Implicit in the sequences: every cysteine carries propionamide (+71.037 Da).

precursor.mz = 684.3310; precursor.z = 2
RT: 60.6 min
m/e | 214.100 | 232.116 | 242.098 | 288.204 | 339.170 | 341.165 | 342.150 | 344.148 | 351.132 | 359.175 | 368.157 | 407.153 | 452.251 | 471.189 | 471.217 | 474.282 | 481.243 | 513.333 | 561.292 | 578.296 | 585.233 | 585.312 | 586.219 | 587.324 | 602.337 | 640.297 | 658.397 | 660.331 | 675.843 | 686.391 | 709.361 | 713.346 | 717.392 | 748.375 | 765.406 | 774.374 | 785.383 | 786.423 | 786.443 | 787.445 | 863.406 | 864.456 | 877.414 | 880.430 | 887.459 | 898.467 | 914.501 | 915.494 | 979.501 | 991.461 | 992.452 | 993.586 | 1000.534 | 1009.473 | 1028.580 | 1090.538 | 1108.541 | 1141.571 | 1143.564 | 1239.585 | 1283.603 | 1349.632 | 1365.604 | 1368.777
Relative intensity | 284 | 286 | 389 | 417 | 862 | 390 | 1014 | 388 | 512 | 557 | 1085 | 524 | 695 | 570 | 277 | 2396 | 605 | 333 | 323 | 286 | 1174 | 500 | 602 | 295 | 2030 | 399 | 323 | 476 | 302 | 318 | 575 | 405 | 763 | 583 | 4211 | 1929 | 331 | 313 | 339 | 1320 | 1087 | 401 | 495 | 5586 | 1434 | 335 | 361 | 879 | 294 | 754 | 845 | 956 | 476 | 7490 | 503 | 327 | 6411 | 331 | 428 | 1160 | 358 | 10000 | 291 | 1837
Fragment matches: {"288.204": "y2+ +LR", "474.282": "y3+ +W", "602.337": "y4+ +Q", "765.406": "y5+ +Y", "880.430": "y6+ +D", "1009.473": "y7+ +E", "1108.541": "y8+ +V", "1239.585": "y9+ +M", "359.175": "b3+ +QMV", "585.312": "y4-NH3+", "748.375": "y5-NH3+", "863.406": "y6-NH3+", "991.461": "y7-H2O+", "992.452": "y7-NH3+", "1090.538": "y8-H2O+", "242.098": "b2-H2O+", "341.165": "b3-H2O+", "342.150": "b3-NH3+", "471.189": "b4-NH3+", "585.233": "b5-H2O+", "586.219": "b5-NH3+"}
Proposed peptides: {"QMVEDYQWLR": "99%"}
Modifications: none; Intensity explained: 53%; Taxon: Homo sapiens; Neutral mass: 1366.647 Da; Order taken from the database: L9-R10

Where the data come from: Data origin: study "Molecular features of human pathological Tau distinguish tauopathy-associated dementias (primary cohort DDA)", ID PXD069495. The sample under study is from Homo sapiens. Sample conditions: material: cerebral cortex; clinical group: chronic traumatic encephalopathy; extract: sarkosyl-insoluble fraction. The proteins had been digested by trypsin. Instrument: timsTOF Pro.